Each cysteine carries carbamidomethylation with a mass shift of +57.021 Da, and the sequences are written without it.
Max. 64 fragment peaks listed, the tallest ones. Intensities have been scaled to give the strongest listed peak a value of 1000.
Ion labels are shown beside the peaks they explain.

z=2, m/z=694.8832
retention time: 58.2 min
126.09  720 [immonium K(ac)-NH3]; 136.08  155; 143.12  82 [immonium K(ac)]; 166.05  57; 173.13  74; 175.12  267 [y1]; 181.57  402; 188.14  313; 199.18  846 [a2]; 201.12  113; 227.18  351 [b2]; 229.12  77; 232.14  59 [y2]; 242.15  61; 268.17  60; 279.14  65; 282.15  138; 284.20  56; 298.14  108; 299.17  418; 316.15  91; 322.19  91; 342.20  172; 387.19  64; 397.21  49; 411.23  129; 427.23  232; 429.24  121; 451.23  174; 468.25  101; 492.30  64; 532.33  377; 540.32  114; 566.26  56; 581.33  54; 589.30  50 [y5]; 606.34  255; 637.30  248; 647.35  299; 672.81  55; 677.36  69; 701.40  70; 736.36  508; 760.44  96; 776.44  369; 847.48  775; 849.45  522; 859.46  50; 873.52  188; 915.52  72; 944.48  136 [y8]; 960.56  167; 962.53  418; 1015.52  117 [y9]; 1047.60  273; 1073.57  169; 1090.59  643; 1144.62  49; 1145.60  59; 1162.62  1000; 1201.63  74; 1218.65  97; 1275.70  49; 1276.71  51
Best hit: LIFAGK[Acetyl]QLEDGR (fairly confident, 90%)
Modified residues: acetylation on K6
Monoisotopic mass: 1387.7460 Da
Mass error: +4.2 ppm
Matched intensity: 20%
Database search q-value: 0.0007

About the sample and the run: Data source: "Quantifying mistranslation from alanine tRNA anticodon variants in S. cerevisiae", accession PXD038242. Species of origin: Saccharomyces cerevisiae. Conditions of this sample: material: cells; medium: medium lacking leucine and uracil. The sample was digested using trypsin. The fragmentation method was HCD, and the measurements were made on Orbitrap Eclipse.